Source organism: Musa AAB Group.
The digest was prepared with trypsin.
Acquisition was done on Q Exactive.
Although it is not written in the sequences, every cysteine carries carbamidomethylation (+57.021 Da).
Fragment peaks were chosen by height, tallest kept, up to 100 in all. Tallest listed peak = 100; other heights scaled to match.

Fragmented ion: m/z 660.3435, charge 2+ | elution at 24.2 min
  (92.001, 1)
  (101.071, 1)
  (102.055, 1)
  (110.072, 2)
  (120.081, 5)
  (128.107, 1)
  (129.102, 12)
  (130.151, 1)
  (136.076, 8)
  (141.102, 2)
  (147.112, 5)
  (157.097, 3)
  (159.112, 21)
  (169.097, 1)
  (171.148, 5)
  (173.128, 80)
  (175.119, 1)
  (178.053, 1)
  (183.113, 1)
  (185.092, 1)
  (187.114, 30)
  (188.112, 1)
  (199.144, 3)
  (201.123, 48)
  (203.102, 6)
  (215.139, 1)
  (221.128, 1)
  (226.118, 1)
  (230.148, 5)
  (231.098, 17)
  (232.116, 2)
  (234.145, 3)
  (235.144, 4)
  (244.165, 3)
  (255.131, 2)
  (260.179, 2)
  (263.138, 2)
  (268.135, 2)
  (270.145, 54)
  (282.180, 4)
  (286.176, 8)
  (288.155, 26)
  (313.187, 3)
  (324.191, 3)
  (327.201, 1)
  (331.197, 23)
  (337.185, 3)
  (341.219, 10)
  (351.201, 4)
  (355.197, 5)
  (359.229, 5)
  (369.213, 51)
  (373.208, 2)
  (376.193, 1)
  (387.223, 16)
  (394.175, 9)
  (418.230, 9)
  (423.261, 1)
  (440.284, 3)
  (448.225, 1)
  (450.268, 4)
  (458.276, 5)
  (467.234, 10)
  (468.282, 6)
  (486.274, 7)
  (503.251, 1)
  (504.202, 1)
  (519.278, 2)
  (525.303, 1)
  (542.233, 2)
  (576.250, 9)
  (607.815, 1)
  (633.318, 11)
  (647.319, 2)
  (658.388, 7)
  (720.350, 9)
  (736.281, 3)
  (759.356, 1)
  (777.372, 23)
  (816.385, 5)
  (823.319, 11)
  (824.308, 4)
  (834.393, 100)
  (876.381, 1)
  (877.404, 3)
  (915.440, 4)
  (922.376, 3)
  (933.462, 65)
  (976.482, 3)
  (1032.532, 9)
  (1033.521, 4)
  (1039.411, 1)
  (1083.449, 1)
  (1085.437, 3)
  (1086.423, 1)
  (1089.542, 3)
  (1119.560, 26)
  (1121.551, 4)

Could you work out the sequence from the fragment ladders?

Precursor m/z 660.3435, charge 2+, neutral mass 1318.672 Da.

y ladder as read from the C-terminus, with water plus a proton (19.018) as the base:
y1 147.112: +128.094 = K
y2 234.145: +87.033 = S
y3 331.197: +97.052 = P
y4 418.230: +87.033 = S
y5 519.278: +101.048 = T
y? 633.318: +114.040 = possibly N, or G + G
y? 720.350: +87.032 = S
y? 777.372: +57.022 = G
y? 834.393: +57.021 = G
y? 933.462: +99.069 = V
y? 1032.532: +99.070 = V
y? 1119.560: +87.028 = S
MH+ - last y ion: 200.12 = a gap consistent with L/I + S, or T + V

b ladder (N-terminus first), start = proton (1.007):
b2 201.123: +200.116 = a gap consistent with L/I + S, or T + V
b3 288.155: +87.032 = S
b4 387.223: +99.068 = V

Result: <gap 200.116>SVVGGS<gap 114.040>TSPSK, incomplete where a mass is shown.

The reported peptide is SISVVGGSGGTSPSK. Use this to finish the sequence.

200.116 Da is SI, whose residues add up to 200.116.
114.040 Da is GG, whose residues add up to 114.043.
Its calculated mass is 1318.673 Da, and the precursor gives 1318.672.

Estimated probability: 99%
Fragment matches: 147.112 is y(1); 234.145 is y(2); 331.197 is y(3); 418.230 is y(4); 519.278 is y(5); 633.318 is y(7); 720.350 is y(8); 777.372 is y(9); 834.393 is y(10); 933.462 is y(11); 467.234 is y(11)^2+; 1032.532 is y(12); 1119.560 is y(13); 201.123 is b(2); 288.155 is b(3); 387.223 is b(4); 129.102 is y(1)-H2O; 313.187 is y(3)-H2O; 759.356 is y(9)-H2O; 816.385 is y(10)-H2O; 183.113 is b(2)-H2O; 270.145 is b(3)-H2O; 369.213 is b(4)-H2O; 468.282 is b(5)-H2O; 525.303 is b(6)-H2O; 173.128 is a(2); 359.229 is a(4); 157.097 is internal VG; 171.148 is internal VV-CO; 185.092 is internal SP; 199.144 is internal VV; 286.176 is internal SVV